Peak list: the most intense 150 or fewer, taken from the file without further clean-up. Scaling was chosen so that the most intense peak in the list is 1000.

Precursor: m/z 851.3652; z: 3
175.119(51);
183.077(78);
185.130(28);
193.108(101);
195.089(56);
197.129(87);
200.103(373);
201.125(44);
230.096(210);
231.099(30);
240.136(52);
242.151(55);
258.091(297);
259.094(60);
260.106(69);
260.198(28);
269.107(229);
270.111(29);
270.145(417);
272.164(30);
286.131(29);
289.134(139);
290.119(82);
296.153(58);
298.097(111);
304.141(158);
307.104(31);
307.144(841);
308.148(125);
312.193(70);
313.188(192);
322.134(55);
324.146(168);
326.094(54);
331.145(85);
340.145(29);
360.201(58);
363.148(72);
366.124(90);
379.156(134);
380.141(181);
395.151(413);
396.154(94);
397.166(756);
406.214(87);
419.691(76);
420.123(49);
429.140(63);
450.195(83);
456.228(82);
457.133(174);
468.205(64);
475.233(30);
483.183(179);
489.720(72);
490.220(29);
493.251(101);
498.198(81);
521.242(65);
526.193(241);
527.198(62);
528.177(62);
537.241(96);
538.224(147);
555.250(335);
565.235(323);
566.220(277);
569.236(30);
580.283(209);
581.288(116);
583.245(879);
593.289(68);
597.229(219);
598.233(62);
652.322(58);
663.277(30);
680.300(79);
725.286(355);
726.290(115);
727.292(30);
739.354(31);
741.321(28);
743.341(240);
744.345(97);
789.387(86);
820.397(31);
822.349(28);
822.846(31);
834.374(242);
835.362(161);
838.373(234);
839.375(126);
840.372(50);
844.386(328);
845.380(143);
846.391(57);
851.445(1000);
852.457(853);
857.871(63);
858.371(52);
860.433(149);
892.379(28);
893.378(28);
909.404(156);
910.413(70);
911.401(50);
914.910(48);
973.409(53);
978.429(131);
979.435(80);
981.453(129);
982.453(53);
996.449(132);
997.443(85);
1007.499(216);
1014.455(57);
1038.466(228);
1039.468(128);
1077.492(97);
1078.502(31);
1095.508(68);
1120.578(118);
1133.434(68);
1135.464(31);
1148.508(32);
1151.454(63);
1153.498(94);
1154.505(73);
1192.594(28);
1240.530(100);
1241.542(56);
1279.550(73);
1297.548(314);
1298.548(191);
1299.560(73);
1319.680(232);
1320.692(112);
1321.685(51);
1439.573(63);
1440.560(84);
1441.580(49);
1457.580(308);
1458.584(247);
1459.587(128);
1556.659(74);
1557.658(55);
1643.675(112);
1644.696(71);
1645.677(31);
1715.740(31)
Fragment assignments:
307.14	y(2)
406.21	y(3)
493.25	y(4)
580.28	y(5)
743.34	y(6)
844.39	y(7)
981.45	y(8)
1038.47	y(9)
1153.50	y(10)
1240.53	y(11)
1297.55	y(12)
1457.58	y(13)
1556.66	y(14)
1643.68	y(15)
822.35	y(15)²⁺
857.87	y(16)²⁺
978.43	y(18)²⁺
258.09	b(2)
395.15	b(3)
526.19	b(4)
597.23	b(5)
725.29	b(6)
363.15	b(6)²⁺
838.37	b(7)
419.69	b(7)²⁺
909.40	b(8)
996.45	b(9)
1095.51	b(10)
289.13	y(2)-H2O
290.12	y(2)-NH3
475.23	y(4)-H2O
1279.55	y(12)-H2O
1439.57	y(13)-H2O
1440.56	y(13)-NH3
892.38	b(8)-NH3
489.72	b(9)-H2O²⁺
1077.49	b(10)-H2O
230.10	a(2)
498.20	a(4)
569.24	a(5)
185.13	LA internal
195.09	GH internal
200.10	AQ internal
242.15	QL internal
260.11	VC(+57.02) internal
269.11	HM internal
298.10	C(+57.02)H internal
313.19	AQL internal
331.15	MAQ internal
340.15	HMA internal
420.12	C(+57.02)GSD internal
429.14	C(+57.02)HM internal
468.21	HMAQ internal
231.10	a(2)+i
259.09	b(2)+i
270.11	HM internal+i
308.15	y(2)+i
396.15	b(3)+i
490.22	b(9)-H2O²⁺+i
527.20	b(4)+i
581.29	y(5)+i
598.23	b(5)+i
726.29	b(6)+i
727.29	b(6)+2i
744.35	y(6)+i
822.85	y(15)²⁺+i
839.38	b(7)+i
840.37	b(7)+2i
858.37	y(16)²⁺+i
893.38	b(8)-NH3+i
910.41	b(8)+i
982.45	y(8)+i
1039.47	y(9)+i
1078.50	b(10)-H2O+i
1154.51	y(10)+i
1241.54	y(11)+i
1298.55	y(12)+i
1299.56	y(12)+2i
1458.58	y(13)+i
1459.59	y(13)+2i
1557.66	y(14)+i
Call: PC(+57.02)HMAQLASVC(+57.02)GSDGHTYSSVC(+57.02)K, probability 0.99
PTMs: carbamidomethylation on C2, carbamidomethylation on C11 and carbamidomethylation on C22
Mass error: +1.0 ppm
Explained intensity: 51%
Cleavages seen: 20 of 22
Protein's organism: Homo sapiens
Neutral mass: 2551.074 Da
Residues whose order the peaks leave open: P1-C2, C22-K23

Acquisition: Organism: Homo sapiens. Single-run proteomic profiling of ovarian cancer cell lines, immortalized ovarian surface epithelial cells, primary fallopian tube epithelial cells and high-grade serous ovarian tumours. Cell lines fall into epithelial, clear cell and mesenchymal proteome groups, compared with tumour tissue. Recorded for this sample: material: cell line; strain: CAOV3. The proteins underwent trypsin digestion. Fragmentation type: HCD.